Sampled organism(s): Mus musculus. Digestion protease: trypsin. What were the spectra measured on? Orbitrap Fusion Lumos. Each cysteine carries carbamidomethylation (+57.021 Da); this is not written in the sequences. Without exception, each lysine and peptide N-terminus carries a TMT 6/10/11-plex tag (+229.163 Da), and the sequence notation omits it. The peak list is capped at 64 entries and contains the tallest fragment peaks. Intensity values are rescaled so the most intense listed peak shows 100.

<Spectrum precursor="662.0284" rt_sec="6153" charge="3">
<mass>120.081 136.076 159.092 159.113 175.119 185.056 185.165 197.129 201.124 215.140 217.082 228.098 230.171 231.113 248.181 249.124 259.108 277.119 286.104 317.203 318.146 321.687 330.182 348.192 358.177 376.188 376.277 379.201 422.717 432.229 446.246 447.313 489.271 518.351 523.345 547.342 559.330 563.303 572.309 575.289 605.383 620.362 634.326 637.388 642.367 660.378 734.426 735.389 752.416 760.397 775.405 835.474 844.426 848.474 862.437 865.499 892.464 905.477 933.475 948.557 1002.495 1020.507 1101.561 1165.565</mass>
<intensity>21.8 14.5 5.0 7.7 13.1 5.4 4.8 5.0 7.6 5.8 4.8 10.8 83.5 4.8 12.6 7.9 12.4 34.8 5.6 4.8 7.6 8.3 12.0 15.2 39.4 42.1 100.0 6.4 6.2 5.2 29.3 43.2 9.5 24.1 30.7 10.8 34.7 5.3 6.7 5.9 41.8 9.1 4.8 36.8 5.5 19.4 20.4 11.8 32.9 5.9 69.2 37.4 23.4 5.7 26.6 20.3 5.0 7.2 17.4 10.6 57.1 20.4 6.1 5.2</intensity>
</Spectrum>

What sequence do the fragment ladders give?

Converting the precursor at m/z 662.0284 (3+) to neutral mass gives 1983.063 Da.

Series: y; read from: C-terminus; start: water plus a proton (19.018):
y1 376.277: +357.259 = K(+229.16)
y2 523.345: +147.068 = F
y3 637.388: +114.043 = N
y4 752.416: +115.028 = D
y5 865.499: +113.083 = L/I
Delta mass, final y ion to intact peptide (MH+): 1118.57 = an unresolved gap

Reading the b ions from the N-terminus, with a proton (1.007) as the start:
b1 317.203: +316.196 = S with the terminal +229.16
b2 446.246: +129.043 = E
b3 559.330: +113.084 = L/I
b4 660.378: +101.048 = T
b5 775.405: +115.027 = D
b6 862.437: +87.032 = S
b7 933.475: +71.038 = A
b8 1020.507: +87.032 = S

b 1020.507 plus y 865.499 differs from the neutral mass plus two protons by 99.07 = V

The matched sequence, SELTDSASVLDNFK, has a theoretical mass of 1983.057 Da. The ladders do not distinguish L from I.

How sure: 0.99
Ions assigned:
* 376.28 = y1
* 523.35 = y2
* 637.39 = y3
* 752.42 = y4
* 865.50 = y5
* 317.20 = b1
* 446.25 = b2
* 559.33 = b3
* 660.38 = b4
* 775.41 = b5
* 862.44 = b6
* 933.48 = b7
* 1020.51 = b8
* 620.36 = y3-NH3
* 735.39 = y4-NH3
* 848.47 = y5-NH3
* 642.37 = b4-H2O
* 844.43 = b6-H2O
* 1002.50 = b8-H2O
* 1101.56 = b9-H2O
* 905.48 = a7
* 197.13 = internal LT-H2O
* 215.14 = internal LT
* 217.08 = internal TD
* 120.08 = imm F
* 230.17 = tag ion